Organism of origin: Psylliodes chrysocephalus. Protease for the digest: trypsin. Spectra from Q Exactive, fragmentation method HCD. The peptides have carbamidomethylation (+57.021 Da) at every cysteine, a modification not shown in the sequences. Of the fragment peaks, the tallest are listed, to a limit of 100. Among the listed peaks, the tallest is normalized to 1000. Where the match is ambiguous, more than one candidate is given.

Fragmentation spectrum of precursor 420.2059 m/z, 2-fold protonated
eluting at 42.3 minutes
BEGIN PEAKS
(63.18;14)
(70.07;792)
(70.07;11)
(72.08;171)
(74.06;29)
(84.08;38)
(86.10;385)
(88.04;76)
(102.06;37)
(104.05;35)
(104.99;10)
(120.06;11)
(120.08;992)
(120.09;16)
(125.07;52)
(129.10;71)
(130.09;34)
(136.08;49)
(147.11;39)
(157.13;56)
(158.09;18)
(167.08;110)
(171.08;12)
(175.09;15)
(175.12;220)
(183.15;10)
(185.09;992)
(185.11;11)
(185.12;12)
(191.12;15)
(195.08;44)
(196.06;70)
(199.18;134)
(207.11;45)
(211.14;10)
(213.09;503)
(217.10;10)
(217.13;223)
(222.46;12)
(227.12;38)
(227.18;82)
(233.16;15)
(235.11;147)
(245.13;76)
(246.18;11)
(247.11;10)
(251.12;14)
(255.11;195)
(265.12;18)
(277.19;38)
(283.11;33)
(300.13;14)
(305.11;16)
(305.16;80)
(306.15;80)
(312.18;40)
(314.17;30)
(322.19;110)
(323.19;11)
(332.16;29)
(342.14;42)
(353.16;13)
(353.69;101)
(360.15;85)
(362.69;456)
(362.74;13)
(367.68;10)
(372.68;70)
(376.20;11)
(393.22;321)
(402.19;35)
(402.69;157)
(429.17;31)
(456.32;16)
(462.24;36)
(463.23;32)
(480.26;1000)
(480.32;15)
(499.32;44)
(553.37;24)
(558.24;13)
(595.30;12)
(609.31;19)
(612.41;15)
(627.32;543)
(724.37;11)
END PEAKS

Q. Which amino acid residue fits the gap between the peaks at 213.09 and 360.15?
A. gap=147.06; residue=phenylalanine (F); residue mass=147.07

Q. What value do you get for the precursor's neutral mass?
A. The calculation (m/z − 1.00728) × 2 returns 838.397 Da.

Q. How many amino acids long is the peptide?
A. 7 amino acid residues.

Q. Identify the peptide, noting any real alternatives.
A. DPFSAFR, probability 99%

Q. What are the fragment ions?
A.
70.07 → immonium P
88.04 → a1
120.08 → immonium F
158.09 → y1-NH3
175.12 → y1
185.09 → a2
195.08 → b2-H2O
207.11 → internal FS-CO
213.09 → b2
217.10 → internal FS-H2O
217.13 → internal PF-CO
235.11 → internal FS
245.13 → internal PF
305.16 → y2-NH3
314.17 → y5 2+
322.19 → y2
332.16 → a3
342.14 → b3-H2O
353.69 → y6-H2O 2+
360.15 → b3
362.69 → y6 2+
376.20 → y3-NH3
393.22 → y3
429.17 → b4-H2O
462.24 → y4-H2O
463.23 → y4-NH3
480.26 → y4
609.31 → y5-H2O
627.32 → y5
724.37 → y6

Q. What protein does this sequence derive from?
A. Succinate dehydrogenase [ubiquinone] iron-sulfur subunit, mitochondrial (PSYICH_LOCUS3738, A0A9P0CM05), residues 237 to 243.

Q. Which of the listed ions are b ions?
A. b2 and b3.

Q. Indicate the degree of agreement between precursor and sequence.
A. The m/z should be 420.2060 in theory, so the error is -0.1 ppm.

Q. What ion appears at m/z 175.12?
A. Peak at m/z 175.12, assigned y1: the last residue (R), charge 1+.